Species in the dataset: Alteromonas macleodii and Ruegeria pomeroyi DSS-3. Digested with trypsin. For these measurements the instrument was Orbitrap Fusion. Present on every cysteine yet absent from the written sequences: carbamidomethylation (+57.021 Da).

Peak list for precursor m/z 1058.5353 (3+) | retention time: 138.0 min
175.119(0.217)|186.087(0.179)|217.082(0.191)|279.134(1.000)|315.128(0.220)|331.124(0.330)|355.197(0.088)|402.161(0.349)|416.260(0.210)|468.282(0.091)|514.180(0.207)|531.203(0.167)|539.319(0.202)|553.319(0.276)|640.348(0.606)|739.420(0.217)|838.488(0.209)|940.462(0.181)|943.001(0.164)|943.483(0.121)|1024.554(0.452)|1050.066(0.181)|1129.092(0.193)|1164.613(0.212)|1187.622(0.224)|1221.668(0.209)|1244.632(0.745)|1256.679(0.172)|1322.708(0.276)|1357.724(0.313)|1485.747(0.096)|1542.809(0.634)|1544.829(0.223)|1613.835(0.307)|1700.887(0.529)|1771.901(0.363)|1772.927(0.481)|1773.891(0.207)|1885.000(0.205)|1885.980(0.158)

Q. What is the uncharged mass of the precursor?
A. From (m/z − 1.00728) × 3 we get 3172.584 Da.

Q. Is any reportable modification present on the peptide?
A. No, none.

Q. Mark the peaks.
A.
y1 +R	175.119
y3 +QL	416.260
y4 +H	553.319
y5 +S	640.348
y6 +V	739.420
y7 +V	838.488
y9 +GE	1024.554
y10 +Y	1187.622
y11 +G	1244.632
y12 +L	1357.724
y14 +GQ	1542.809
y15 +A	1613.835
y16 +S	1700.887
y17 +A	1771.901
y18 +L	1885.000
y18²⁺	943.001
y20²⁺ +TL	1050.066
y22²⁺ +SA	1129.092
y23²⁺ +A	1164.613
y25²⁺ +AL	1256.679
b2 +TD	217.082
b3 +N	331.124
b4 +A	402.161
b5 +E	531.203
b5-NH3	514.180
internal-NA	186.087
internal-NAE	315.128

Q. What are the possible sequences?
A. TDNAEMALASATLLASAGQLGYGEVVSHQLR
Conf.: confident

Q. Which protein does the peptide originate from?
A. Peptidoglycan binding-like domain-containing protein (SPO2746, Q5LPV3, Ruegeria pomeroyi), residues 335 to 365.

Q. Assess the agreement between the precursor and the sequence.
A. Calculation gives m/z 1058.5347, hence an error of +0.6 ppm.

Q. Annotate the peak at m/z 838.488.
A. m/z 838.488 represents y7, namely the last 7 residues (VVSHQLR), charge 1+.

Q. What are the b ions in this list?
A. b2, b3, b4 and b5.